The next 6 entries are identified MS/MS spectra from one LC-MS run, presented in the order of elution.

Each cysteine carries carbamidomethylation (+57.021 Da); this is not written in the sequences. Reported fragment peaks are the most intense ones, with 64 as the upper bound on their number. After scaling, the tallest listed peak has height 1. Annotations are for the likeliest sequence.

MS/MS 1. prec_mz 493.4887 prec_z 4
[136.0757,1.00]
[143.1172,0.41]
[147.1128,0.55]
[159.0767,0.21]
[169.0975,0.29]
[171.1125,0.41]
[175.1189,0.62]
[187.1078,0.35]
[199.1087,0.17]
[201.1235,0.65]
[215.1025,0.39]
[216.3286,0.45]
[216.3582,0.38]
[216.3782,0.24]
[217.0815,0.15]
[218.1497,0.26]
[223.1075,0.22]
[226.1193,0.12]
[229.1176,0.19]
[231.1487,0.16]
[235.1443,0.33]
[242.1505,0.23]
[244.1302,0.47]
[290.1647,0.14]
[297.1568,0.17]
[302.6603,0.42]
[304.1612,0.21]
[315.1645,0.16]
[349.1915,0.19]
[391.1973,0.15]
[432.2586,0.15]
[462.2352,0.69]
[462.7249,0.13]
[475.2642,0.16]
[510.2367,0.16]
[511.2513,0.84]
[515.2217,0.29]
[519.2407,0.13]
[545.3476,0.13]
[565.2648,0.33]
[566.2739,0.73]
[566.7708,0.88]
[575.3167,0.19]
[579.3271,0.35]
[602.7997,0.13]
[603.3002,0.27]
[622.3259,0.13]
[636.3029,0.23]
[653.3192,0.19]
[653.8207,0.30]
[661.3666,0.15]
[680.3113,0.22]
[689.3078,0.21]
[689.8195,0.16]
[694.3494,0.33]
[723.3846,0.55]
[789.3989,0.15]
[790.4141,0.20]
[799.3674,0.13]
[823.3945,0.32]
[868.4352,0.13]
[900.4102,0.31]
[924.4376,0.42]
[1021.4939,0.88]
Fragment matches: 136.0757: imm(Y) | 147.1128: y1 | 201.1235: y2-17 | 218.1497: y2 | 223.1075: b4-17(2+) | 226.1193: b2-18 | 244.1302: b2 | 297.1568: b3-18 | 315.1645: b3 | 349.1915: y3 | 391.1973: b10(3+) | 462.2352: b4 | 510.2367: y9-18(2+) | 519.2407: y9(2+) | 565.2648: y5 | 575.3167: b5 | 636.3029: y6 | 689.3078: y12-18(2+) | 799.3674: y7 | 900.4102: y8
Call: KDAFIETQHTYASEMAK with an M+1 precursor
Certainty: firm, 98%
Not ruled out: none in contention

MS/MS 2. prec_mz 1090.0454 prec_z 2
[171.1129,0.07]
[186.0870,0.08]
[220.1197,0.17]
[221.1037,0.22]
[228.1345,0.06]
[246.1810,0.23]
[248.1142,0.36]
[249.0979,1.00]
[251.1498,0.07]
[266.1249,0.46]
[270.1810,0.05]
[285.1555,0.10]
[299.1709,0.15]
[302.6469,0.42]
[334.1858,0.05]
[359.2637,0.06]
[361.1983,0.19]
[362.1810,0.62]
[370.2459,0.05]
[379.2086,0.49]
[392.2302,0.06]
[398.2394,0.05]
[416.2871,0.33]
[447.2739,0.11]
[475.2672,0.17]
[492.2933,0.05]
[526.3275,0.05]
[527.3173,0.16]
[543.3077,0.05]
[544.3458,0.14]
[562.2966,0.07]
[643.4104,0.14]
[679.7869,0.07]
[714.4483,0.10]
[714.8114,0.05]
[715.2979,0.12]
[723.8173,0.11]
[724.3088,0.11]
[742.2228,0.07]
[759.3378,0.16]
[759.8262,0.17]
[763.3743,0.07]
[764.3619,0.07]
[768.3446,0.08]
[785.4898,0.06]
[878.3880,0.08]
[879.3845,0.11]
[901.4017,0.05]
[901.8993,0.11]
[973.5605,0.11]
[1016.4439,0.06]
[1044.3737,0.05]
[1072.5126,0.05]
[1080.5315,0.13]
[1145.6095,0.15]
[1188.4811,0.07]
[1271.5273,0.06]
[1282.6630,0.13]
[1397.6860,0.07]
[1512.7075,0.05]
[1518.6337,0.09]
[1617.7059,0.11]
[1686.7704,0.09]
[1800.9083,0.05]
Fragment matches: 171.1129: internal AV | 186.0870: internal QG | 228.1345: internal VQ | 246.1810: y2 | 248.1142: b2-18 | 249.0979: b2-17 | 251.1498: internal HL | 266.1249: b2 | 270.1810: internal GLV | 285.1555: internal VQG | 299.1709: internal AVQ | 359.2637: y3 | 361.1983: b3-18 | 362.1810: b3-17 | 379.2086: b3 | 398.2394: internal VQGL | 416.2871: y4 | 475.2672: b4-17 | 492.2933: b4 | 527.3173: y5-17 | 544.3458: y5 | 562.2966: b5-17 | 643.4104: y6 | 714.4483: y7 | 723.8173: b14-18(2+) | 724.3088: b14-17(2+) | 759.3378: b15-18(2+) | 759.8262: b15-17(2+) | 763.3743: b7-18 | 764.3619: b7-17 | 768.3446: b15(2+) | 785.4898: y8 | 878.3880: b8-18 | 879.3845: b8-17 | 901.4017: b18-18(2+) | 901.8993: b18-17(2+) | 973.5605: y10 | 1016.4439: b9-17 | 1080.5315: precursor-18(2+) | 1145.6095: y12 | 1188.4811: b11-17 | 1282.6630: y13 | 1397.6860: y14 | 1512.7075: y15 | 1518.6337: b15-17 | 1617.7059: b16-17 | 1686.7704: y17
Call: QHLLSSDDHGDTSAAVQGLVK with an M+1 precursor
Certainty: firm, 99%
Not ruled out: none in contention

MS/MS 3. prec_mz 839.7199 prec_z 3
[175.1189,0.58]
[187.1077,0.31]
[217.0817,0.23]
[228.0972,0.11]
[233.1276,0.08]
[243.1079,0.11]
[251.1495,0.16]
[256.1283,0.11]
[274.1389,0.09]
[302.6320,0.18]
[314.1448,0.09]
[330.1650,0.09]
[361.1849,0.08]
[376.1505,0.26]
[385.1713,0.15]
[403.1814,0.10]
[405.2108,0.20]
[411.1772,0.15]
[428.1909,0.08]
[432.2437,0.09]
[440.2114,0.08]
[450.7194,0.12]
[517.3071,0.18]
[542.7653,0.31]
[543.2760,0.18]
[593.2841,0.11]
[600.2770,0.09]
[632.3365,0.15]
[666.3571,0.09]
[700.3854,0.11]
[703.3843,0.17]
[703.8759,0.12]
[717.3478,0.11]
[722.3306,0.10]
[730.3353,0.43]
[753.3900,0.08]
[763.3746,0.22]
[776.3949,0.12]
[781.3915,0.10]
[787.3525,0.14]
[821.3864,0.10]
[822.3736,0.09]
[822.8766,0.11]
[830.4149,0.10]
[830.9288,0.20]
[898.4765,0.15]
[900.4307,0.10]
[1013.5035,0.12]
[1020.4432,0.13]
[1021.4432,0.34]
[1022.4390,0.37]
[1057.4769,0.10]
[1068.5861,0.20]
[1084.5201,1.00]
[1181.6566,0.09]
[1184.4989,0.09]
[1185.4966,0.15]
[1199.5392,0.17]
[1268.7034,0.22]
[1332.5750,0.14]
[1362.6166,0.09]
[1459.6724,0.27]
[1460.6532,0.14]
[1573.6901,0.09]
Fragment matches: 175.1189: y1 | 187.1077: b2 | 217.0817: internal SE | 243.1079: internal NQ | 256.1283: b3-18 | 274.1389: b3 | 314.1448: internal NQA | 330.1650: internal SEL | 376.1505: internal PYD | 385.1713: b4-18 | 403.1814: b4 | 428.1909: internal NNQA | 450.7194: y7(2+) | 517.3071: y4 | 542.7653: y9(2+) | 600.2770: y10(2+) | 632.3365: y5 | 730.3353: y12(2+) | 763.3746: y6 | 787.3525: y13(2+) | 822.8766: y14(2+) | 900.4307: y7 | 1057.4769: b10 | 1084.5201: y9 | 1199.5392: y10 | 1362.6166: y11 | 1459.6724: y12 | 1573.6901: y13
Call: SVSELNNQANPYDPSHMDTLQR with an M+1 precursor
Certainty: good, 95%
Not ruled out: none in contention

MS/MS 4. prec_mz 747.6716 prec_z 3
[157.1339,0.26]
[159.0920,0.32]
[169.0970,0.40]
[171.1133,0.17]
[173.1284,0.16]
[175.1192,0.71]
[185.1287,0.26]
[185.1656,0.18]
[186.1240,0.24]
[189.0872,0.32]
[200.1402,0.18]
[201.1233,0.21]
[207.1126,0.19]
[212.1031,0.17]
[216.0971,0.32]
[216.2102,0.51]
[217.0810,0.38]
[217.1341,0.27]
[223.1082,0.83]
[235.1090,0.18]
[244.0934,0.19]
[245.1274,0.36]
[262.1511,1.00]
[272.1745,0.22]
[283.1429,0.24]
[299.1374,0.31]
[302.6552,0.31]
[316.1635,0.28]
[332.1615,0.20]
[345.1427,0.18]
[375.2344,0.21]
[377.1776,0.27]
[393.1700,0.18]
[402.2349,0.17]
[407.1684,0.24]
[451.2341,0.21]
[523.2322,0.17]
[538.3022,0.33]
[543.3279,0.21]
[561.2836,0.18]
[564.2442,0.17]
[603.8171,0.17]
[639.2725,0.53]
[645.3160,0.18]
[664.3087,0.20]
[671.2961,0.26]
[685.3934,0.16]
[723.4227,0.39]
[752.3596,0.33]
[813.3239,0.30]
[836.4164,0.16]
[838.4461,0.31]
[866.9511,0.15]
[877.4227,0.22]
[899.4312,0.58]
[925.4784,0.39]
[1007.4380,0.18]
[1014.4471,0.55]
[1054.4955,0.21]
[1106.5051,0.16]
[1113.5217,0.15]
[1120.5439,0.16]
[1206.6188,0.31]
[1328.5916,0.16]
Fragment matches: 175.1192: y1 | 223.1082: a2 | 245.1274: y2-17 | 262.1511: y2 | 377.1776: y3 | 407.1684: b8(2+) | 564.2442: b11(2+) | 639.2725: y5 | 671.2961: b13(2+) | 752.3596: y6 | 813.3239: b8 | 899.4312: y7 | 1014.4471: y8 | 1113.5217: y9
Call: SYGGHSSHVTNVDFLFDDSR with an M+1 precursor
Certainty: firm, 99%
Not ruled out: none in contention

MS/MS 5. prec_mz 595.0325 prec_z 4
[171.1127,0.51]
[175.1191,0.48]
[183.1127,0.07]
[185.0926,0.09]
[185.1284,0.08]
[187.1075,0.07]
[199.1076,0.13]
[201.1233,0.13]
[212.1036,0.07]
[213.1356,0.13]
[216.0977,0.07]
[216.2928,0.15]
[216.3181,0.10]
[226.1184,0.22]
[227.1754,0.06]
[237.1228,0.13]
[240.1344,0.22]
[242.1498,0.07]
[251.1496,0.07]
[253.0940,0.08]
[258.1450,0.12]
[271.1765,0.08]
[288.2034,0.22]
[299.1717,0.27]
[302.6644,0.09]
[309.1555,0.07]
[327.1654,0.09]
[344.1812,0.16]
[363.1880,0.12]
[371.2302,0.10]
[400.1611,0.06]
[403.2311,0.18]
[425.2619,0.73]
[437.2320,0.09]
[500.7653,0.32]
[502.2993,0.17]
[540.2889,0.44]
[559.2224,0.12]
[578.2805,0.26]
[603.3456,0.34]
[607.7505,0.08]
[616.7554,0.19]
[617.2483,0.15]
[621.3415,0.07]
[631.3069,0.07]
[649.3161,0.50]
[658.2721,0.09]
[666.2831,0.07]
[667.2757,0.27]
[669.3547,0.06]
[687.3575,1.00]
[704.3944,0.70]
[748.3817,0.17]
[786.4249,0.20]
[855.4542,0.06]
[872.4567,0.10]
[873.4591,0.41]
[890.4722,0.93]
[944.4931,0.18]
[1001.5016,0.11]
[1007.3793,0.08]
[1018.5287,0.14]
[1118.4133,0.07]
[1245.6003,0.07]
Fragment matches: 171.1127: a2 | 175.1191: y1 | 187.1075: internal SV | 199.1076: b2 | 213.1356: y3(2+) | 226.1184: internal PQ | 240.1344: internal VAS-18 | 251.1496: internal HI | 253.0940: internal DH | 258.1450: internal VAS | 271.1765: y2-17 | 288.2034: y2 | 299.1717: a3 | 309.1555: b3-18 | 327.1654: b3 | 344.1812: y5(2+) | 400.1611: internal FDH | 425.2619: y3 | 437.2320: y7(2+) | 540.2889: y4 | 658.2721: b12-18(2+) | 667.2757: b12(2+) | 687.3575: y5 | 786.4249: y6 | 855.4542: y7-18 | 873.4591: y7 | 944.4931: y8
Call: TPQTYCAAHTSDVASVFDHIR with an M+1 precursor
Certainty: firm, 99%
Not ruled out: none in contention

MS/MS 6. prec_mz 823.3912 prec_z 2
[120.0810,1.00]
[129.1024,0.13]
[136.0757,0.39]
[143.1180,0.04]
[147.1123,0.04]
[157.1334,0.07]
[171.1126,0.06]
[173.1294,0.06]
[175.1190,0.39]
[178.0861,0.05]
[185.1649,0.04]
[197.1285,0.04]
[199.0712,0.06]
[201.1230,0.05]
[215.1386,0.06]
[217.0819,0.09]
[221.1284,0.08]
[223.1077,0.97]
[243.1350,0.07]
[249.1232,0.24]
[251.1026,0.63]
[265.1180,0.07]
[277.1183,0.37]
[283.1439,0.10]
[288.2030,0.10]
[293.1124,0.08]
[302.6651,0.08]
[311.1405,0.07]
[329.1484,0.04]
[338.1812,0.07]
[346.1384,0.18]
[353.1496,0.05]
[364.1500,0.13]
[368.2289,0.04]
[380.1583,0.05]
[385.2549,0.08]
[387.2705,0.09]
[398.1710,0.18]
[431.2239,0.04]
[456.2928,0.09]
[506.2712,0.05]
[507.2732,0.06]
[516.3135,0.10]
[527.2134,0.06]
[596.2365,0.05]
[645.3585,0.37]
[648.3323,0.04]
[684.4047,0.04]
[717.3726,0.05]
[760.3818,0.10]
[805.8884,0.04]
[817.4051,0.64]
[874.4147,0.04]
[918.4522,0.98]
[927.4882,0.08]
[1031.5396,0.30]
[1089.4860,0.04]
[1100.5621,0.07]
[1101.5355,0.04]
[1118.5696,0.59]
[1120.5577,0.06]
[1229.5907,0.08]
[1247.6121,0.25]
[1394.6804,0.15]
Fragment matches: 120.0810: imm(F) | 136.0757: imm(Y) | 173.1294: internal SL-28 | 175.1190: y1 | 197.1285: internal LT-18 | 199.0712: internal ES-18 | 201.1230: internal SL | 215.1386: internal LT | 217.0819: internal ES | 223.1077: a2 | 249.1232: internal FE-28 | 251.1026: b2 | 277.1183: internal FE | 283.1439: internal YF-28 | 288.2030: y2 | 311.1405: internal YF | 346.1384: internal FES-18 | 364.1500: internal FES | 380.1583: b3-18 | 387.2705: y3 | 398.1710: b3 | 516.3135: y4 | 527.2134: b4 | 596.2365: b5-18 | 645.3585: y5 | 760.3818: y6 | 817.4051: y7 | 918.4522: y8 | 1031.5396: y9 | 1100.5621: y10-18 | 1101.5355: y10-17 | 1118.5696: y10 | 1229.5907: y11-18 | 1247.6121: y11 | 1394.6804: y12
Call: SYFESLTGDEEVIR with an M+1 precursor
Certainty: firm, 99%
Not ruled out: none in contention

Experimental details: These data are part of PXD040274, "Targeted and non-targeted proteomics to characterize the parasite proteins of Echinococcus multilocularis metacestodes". Organism: Echinococcus multilocularis. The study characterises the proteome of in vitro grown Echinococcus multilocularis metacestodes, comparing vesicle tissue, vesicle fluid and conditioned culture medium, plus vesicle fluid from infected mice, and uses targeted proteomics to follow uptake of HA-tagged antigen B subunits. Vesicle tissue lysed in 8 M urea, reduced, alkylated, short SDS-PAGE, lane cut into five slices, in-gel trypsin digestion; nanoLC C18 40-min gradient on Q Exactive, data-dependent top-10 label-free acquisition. The sample: material: metacestode vesicle tissue; method: nanoLC C18, Q Exactive, data-dependent label-free. Digest: trypsin. Method used for fragmentation: HCD.